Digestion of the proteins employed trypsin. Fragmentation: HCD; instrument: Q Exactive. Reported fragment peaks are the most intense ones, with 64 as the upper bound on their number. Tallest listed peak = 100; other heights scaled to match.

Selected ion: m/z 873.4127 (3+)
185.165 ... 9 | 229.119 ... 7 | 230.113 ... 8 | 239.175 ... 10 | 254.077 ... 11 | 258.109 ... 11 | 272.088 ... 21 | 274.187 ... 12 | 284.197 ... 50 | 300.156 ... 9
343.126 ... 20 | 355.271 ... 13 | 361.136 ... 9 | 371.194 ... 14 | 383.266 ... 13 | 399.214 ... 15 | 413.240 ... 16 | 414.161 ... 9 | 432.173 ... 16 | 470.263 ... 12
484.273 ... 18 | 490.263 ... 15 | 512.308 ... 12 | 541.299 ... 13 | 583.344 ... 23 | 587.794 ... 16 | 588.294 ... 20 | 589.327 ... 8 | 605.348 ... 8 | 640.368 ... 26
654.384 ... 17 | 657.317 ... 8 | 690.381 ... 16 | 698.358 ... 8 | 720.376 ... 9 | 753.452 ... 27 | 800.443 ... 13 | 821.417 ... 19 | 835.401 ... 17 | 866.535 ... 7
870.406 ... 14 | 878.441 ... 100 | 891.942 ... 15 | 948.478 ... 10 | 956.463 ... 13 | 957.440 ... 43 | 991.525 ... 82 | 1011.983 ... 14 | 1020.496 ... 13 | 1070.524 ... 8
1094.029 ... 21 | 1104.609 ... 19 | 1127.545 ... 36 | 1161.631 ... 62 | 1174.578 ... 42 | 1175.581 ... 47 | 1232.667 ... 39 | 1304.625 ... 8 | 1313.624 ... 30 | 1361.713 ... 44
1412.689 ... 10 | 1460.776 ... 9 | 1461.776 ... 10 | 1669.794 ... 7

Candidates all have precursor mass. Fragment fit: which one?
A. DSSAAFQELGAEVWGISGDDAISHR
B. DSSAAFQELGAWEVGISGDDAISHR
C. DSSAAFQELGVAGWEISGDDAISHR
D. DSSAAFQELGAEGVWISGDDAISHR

A
How many b and y ions does each candidate match? 17 for A, 14 for B, 13 for C and 14 for D.

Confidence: confident
Assigned peaks: internal SAA (230.113), internal GAE (258.109), b3-H2O (272.088), internal ELG (300.156), b4-H2O (343.126), b4 (361.136), internal QEL (371.194), y3 (399.214), b5-H2O (414.161), b5 (432.173), y12++ (657.317), y6 (698.358), y16++ (835.401), y8 (870.406), y17++ (891.942), y18++ (956.463), y9 (957.440), y19-NH3++ (1011.983), y19++ (1020.496), y10 (1070.524), y20++ (1094.029), y11 (1127.545), y12 (1313.624), y13 (1412.689), y16 (1669.794)
Likely interfering peptide: VALVEAGIIGMTVSEVR/2 at m/z 872.49, with y2 (274.187), b3 (284.197), b4 (383.266), y4 (490.263), b5 (512.308), b6 (583.344), y5 (589.327), b7 (640.368), y6 (690.381), b8 (753.452), y7 (821.417), b9 (866.535), y8 (878.441), y9 (991.525), y10 (1104.609), y11 (1161.631), y12 (1232.667), y13 (1361.713), y14 (1460.776)